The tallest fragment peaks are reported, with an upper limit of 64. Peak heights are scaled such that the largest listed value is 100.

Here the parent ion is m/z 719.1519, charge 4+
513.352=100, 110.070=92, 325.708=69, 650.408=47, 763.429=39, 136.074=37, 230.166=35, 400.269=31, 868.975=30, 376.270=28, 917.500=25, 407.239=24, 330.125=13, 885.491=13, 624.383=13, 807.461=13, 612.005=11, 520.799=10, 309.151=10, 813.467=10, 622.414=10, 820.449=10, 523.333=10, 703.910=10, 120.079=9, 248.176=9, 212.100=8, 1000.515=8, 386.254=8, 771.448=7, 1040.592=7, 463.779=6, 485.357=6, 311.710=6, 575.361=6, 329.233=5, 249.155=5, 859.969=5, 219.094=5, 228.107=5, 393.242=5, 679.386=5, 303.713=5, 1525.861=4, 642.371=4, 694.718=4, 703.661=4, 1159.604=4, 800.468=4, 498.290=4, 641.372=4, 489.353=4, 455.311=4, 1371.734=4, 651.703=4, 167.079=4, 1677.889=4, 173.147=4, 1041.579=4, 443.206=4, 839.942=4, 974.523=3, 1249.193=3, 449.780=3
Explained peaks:
110.070  imm H
120.079  imm F
136.074  imm Y
212.100  int. NP
230.166  whole tag
309.151  int. NPP
325.708  b4 2+
329.233  b1
376.270  y1
400.269  b2
407.239  b5 2+
463.779  b6 2+
485.357  a3
513.352  b3
520.799  b7 2+
523.333  y2
612.005  y12 3+
622.414  a4
624.383  y3
641.372  int. PAK[TMT6plex]D
650.408  b4
679.386  y7 2+
763.429  y9 2+
771.448  y4
813.467  b5
820.449  y10 2+
859.969  y11-H2O 2+
868.975  y11 2+
885.491  y5
917.500  y12 2+
974.523  y13 2+
1000.515  y6
1040.592  b7
1525.861  y9
Sequence: [TMT6plex]-VAIHYINPPNPAK[TMT6plex]DNFTFK[TMT6plex] 0.99
Formula: C127[13C]12H212N29[15N]3O33 | Error: -14.7 ppm | Intensity explained: 83% | Bonds covered: 17 of 18 | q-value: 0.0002 | Observed mass: 2872.578 Da | Residues the ladder does not order: P11-A12

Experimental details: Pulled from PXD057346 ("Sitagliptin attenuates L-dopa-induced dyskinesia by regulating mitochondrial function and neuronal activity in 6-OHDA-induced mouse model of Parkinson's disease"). Material from Mus musculus was analysed. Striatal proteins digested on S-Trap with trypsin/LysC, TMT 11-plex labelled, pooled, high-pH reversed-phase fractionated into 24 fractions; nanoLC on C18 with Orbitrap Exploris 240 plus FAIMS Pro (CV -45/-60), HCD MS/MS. Experimental condition: run type: fraction series; material: striatum; mixed conditions: vehicle + L-dopa and sitagliptin + L-dopa; fraction: fraction 03. Enzymatic digestion was performed using trypsin. Data were collected with HCD fragmentation on Orbitrap Exploris 240.